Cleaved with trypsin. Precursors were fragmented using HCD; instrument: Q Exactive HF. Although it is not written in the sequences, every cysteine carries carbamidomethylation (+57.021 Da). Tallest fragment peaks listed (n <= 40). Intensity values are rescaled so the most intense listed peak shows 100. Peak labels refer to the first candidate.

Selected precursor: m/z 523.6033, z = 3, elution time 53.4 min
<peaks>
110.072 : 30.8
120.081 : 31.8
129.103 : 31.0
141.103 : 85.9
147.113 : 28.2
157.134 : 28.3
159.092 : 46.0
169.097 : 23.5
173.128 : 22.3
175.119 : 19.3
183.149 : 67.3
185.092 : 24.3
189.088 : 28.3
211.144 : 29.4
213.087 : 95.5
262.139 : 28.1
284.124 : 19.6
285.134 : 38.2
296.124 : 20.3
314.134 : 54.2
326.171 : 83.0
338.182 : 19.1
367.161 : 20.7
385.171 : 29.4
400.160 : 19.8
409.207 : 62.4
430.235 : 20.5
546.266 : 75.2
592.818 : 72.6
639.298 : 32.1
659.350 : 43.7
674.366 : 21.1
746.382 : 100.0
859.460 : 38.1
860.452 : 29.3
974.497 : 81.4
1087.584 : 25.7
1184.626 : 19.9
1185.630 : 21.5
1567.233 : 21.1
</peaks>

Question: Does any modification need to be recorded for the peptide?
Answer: No, none.

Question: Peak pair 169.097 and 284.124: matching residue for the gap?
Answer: Taking the difference yields 115.027, in agreement with aspartate (D), residue mass 115.027.

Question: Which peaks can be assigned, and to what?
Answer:
y1 +K: 147.113
y2 +D: 262.139
y3 +F: 409.207
y4 +H: 546.266
y5 +I: 659.350
y6 +S: 746.382
y7 +I: 859.460
y7++: 430.235
y8 +D: 974.497
y9 +L: 1087.584
y10 +P: 1184.626
y10++: 592.818
b2 +AP: 169.097
b3 +D: 284.124
b4 +T: 385.171
y1-H2O: 129.103
b4-H2O: 367.161
a2: 141.103
internal-PL-CO: 183.149
internal-PD-CO: 185.092
internal-PL: 211.144
internal-PD: 213.087
internal-HF: 285.134
internal-PDT-H2O: 296.124
internal-PDT: 314.134
internal-PLD: 326.171
internal-SIH: 338.182
internal-HFD: 400.160
internal-PDTPLD: 639.298
H immonium: 110.072
F immonium: 120.081
y10 isotope: 1185.630

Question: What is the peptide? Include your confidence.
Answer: APDTPLDISIHFDK
P(correct): 99%